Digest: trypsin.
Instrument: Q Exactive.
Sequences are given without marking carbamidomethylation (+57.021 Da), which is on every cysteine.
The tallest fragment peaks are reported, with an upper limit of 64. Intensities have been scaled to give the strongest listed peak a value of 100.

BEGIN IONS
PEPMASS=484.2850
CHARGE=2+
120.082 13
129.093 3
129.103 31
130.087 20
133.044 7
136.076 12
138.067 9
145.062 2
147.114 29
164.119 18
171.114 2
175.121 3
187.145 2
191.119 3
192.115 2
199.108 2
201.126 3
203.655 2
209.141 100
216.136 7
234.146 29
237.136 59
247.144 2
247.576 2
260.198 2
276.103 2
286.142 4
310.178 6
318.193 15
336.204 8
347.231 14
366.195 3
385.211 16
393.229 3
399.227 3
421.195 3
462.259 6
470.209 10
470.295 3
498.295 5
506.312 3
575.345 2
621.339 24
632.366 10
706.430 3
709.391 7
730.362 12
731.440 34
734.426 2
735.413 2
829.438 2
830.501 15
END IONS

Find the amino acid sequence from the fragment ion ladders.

Given a precursor m/z of 484.2850 and a charge of 2+, the neutral mass equals 966.555 Da.

y series (read from the C-terminus; start 19.018, water plus a proton):
y1 147.114: +128.096 = K
y2 234.146: +87.032 = S
y3 347.231: +113.085 = L/I
y4 462.259: +115.028 = D
y5 575.345: +113.086 = L/I
y6 632.366: +57.021 = G
y7 731.440: +99.074 = V
y8 830.501: +99.061 = V
From the final y ion to the whole peptide (MH+): 137.06 = H

b ions: N-terminus first, starting mass one proton (1.007):
b2 237.136: +236.129 = a gap (could be H + V, in either order)
b3 336.204: +99.068 = V
b4 393.229: +57.025 = G
b5 506.312: +113.083 = L/I
b6 621.339: +115.027 = D
b7 734.426: +113.087 = L/I
Interval from the last b ion to the full peptide (MH+ less H2O): 215.13 = a gap (could be K + S, in either order)

The match is the peptide HVVGLDISK. Its calculated mass is 966.550 Da. The mass differences alone cannot distinguish L from I.

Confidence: very strong, 99%
Peak identities:
y1 147.114
y2 234.146
y3 347.231
y4 462.259
y5 575.345
y6 632.366
y7 731.440
y8 830.501
b2 237.136
b3 336.204
b4 393.229
b5 506.312
b6 621.339
b7 734.426
y1-H2O 129.103
y1-NH3 130.087
y2-H2O 216.136
b3-H2O 318.193
a2 209.141
a7 706.430
GL internal 171.114
IS internal 201.126
GLD internal 286.142
VGLD internal 385.211
GLDI internal 399.227